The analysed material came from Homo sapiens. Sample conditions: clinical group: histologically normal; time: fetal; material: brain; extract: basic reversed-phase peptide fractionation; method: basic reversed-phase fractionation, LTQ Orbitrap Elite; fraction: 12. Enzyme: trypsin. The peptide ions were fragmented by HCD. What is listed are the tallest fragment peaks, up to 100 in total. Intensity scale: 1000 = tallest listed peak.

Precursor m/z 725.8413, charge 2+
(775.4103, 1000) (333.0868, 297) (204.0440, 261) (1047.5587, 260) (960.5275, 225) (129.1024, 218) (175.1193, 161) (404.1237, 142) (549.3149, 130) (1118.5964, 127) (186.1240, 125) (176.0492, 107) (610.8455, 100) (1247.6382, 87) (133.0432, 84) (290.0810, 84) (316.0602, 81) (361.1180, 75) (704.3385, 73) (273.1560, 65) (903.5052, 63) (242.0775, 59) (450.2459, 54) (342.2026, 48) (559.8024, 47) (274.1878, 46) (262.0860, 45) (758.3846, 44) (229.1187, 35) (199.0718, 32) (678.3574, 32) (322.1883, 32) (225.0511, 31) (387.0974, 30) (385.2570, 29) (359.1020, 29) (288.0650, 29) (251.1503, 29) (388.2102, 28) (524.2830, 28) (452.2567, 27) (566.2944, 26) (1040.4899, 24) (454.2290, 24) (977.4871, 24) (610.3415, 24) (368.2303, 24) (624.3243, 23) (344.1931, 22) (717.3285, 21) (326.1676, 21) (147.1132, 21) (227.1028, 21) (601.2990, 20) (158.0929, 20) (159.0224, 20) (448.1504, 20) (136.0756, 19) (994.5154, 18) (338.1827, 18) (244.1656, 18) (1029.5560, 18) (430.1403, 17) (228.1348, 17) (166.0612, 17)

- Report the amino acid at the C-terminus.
  Arginine (R)

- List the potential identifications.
  [+43.0058]-C[+57.0215]EASGKPEVQFR [firm, 99%]

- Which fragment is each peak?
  [(133.0432, "imm(C(cam))"), (158.0929, "y1-NH3"), (175.1193, "y1"), (176.0492, "a1"), (186.1240, "int GK"), (204.0440, "b1"), (227.1028, "int PE"), (228.1348, "int VQ"), (229.1187, "int EV"), (273.1560, "int SGK"), (322.1883, "y2"), (333.0868, "b2"), (344.1931, "int ASGK"), (388.2102, "y6++"), (404.1237, "b3"), (450.2459, "y3"), (452.2567, "y7++"), (454.2290, "int PEVQ"), (524.2830, "y9++"), (549.3149, "y4"), (559.8024, "y10++"), (601.2990, "int PEVQF"), (624.3243, "y11++"), (678.3574, "y5"), (717.3285, "p-NH3++"), (758.3846, "y6-NH3"), (775.4103, "y6"), (903.5052, "y7"), (960.5275, "y8"), (1029.5560, "y9-H2O"), (1047.5587, "y9"), (1118.5964, "y10"), (1247.6382, "y11")]

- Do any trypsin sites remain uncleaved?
  None present.